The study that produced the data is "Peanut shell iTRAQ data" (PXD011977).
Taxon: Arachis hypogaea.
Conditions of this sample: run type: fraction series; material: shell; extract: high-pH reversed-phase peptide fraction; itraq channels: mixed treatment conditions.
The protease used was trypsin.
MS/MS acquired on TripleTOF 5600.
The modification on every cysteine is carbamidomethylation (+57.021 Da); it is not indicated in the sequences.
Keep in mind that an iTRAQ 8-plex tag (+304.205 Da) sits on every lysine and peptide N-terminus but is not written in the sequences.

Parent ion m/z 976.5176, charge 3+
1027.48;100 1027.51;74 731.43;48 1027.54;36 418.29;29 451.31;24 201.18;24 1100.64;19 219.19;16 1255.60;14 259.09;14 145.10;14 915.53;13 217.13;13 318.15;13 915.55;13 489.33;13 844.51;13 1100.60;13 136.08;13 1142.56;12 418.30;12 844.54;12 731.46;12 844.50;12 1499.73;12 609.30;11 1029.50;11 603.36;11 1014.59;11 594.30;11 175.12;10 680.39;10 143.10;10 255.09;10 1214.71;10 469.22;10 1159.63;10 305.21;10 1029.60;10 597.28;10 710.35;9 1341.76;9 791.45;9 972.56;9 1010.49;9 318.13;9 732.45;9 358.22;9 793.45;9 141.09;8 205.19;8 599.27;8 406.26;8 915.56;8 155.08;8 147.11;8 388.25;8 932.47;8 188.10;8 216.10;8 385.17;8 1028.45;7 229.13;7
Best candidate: LANQIAGGALQSPFIDPGYLQYMR, probability 99%
Modified residues: only the fixed ones; Chemical formula: C126[13C]7H207N34[15N]O37S; Calculated monoisotopic mass: 2926.5318 Da; Precursor mass error: -0.3 ppm; Intensity explained: 35%; Residues whose order the peaks leave open: L10-Q11, P13-F14, I15-D16, P17-Y19, Y22-M23
Marked peaks:
m/z 175.12: y1
m/z 469.22: y3
m/z 597.28: y4
m/z 710.35: y5
m/z 1027.51: y8
m/z 1255.60: y10
m/z 1499.73: y12
m/z 418.30: b1
m/z 489.33: b2
m/z 603.36: b3
m/z 731.43: b4
m/z 844.51: b5
m/z 915.55: b6
m/z 972.56: b7
m/z 1029.60: b8
m/z 1100.64: b9
m/z 1341.76: b11
m/z 1010.49: y8-NH3
m/z 136.08: imm Y
m/z 305.21: cleaved tag